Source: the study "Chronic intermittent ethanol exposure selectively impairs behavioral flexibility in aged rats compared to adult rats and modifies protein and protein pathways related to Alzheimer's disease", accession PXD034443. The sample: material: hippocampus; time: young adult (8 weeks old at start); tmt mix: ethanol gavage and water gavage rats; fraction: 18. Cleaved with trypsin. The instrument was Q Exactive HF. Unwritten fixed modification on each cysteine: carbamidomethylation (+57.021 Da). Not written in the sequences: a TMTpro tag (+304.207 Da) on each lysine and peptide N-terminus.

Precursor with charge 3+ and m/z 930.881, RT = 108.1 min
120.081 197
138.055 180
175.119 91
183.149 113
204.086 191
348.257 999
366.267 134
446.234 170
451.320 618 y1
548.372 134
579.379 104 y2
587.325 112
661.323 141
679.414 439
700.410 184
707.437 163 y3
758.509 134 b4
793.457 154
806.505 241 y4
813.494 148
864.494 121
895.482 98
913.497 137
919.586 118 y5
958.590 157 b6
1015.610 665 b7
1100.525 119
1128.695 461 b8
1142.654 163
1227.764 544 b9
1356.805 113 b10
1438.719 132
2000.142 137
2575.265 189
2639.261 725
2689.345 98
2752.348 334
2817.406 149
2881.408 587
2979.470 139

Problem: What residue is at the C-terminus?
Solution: K (lysine).

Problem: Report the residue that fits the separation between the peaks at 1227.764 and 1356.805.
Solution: The gap is 129.041, which matches glutamate (E), residue mass 129.043.

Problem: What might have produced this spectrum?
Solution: {"LQLVEAGLVECLLEIVQQK": 0.99}